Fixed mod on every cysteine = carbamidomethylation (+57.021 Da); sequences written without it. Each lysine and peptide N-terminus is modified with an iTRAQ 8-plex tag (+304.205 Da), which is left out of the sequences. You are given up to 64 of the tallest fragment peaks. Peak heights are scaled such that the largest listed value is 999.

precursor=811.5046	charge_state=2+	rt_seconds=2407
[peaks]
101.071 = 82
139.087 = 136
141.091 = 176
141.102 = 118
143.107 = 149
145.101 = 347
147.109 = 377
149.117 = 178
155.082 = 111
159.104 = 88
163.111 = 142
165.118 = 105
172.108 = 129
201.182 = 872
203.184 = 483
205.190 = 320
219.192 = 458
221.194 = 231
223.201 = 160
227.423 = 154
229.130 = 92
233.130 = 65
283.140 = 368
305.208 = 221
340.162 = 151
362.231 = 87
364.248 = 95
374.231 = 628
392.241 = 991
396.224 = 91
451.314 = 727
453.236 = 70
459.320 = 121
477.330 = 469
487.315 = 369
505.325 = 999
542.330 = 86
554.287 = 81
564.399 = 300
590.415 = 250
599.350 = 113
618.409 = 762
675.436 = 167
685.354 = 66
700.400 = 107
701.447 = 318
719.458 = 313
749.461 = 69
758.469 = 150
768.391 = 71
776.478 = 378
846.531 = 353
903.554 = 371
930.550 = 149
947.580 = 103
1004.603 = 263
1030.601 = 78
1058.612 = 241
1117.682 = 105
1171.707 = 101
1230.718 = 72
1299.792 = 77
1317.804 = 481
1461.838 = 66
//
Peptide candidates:
1) SLLTGPGQLK	99%
Modified residues: only the fixed ones
Precursor mass error: -4.8 ppm
Intensity explained: 55%
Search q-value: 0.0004
Organism: Capra hircus
Order taken from the database: P6-G7
Ion assignments: 505.325 b2, 392.241 b1, 618.409 b3, 451.314 y1, 477.330 a2, 776.478 b5, 903.554 y6, 487.315 b2-H2O, 283.140 int(PGQ), 846.531 y5, 701.447 b4-H2O, 719.458 b4, 564.399 y2, 1004.603 y7, 590.415 a3, 1058.612 b8, 305.208 whole tag, 675.436 y3-NH3, 340.162 int(GPGQ), 758.469 b5-H2O, 930.550 b7, 155.082 int(GP), 1117.682 y8, 1171.707 b9, 364.248 a1, 396.224 int(PGQL), 101.071 immonium Q

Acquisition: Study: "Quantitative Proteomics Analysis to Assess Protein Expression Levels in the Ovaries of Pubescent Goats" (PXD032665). Organism of origin: Capra hircus. Conditions of this sample: strain: Anhui white goat; material: ovary; itraq mix: prepubertal and pubertal ovaries. The proteins were cleaved with trypsin. The data come from Q Exactive HF.